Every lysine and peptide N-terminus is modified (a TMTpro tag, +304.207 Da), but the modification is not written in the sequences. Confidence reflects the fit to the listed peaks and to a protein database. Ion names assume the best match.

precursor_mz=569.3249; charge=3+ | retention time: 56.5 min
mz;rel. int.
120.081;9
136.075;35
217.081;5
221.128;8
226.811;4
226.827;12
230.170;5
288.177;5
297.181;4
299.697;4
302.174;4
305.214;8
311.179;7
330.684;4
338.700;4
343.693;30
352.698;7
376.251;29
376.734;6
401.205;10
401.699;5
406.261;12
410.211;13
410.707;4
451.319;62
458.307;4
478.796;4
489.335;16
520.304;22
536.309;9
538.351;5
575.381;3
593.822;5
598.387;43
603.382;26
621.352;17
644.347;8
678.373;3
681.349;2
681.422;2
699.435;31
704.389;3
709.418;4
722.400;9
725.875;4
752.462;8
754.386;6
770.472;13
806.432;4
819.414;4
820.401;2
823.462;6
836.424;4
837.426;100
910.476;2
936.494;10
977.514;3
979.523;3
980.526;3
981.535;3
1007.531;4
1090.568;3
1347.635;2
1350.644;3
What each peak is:
| m/z | ion |
|---|---|
| 451.319 | y1 +K |
| 598.387 | y2 +F |
| 299.697 | y2++ |
| 699.435 | y3 +T |
| 770.472 | y4 +A |
| 406.261 | b1 +T |
| 520.304 | b2 +N |
| 621.352 | b3 +T |
| 722.400 | b4 +T |
| 837.426 | b5 +D |
| 936.494 | b6 +V |
| 1007.531 | b7 +A |
| 681.422 | y3-H2O |
| 752.462 | y4-H2O |
| 376.734 | y4-H2O++ |
| 704.389 | b4-H2O |
| 819.414 | b5-H2O |
| 820.401 | b5-NH3 |
| 1090.568 | b8-H2O |
| 217.081 | int TD |
| 120.081 | immonium F |
| 305.214 | cleaved tag |
Top hit: TNTTDVATFK (confidence 0.99)
Calculated mass: 1704.9543 Da; Precursor mass error: -0.9 ppm; Intensity explained: 54%; Bonds covered: 9 of 9; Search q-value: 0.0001; Order not shown by the fragments: none

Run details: The sample was digested using trypsin. Instrument = Orbitrap Fusion Lumos.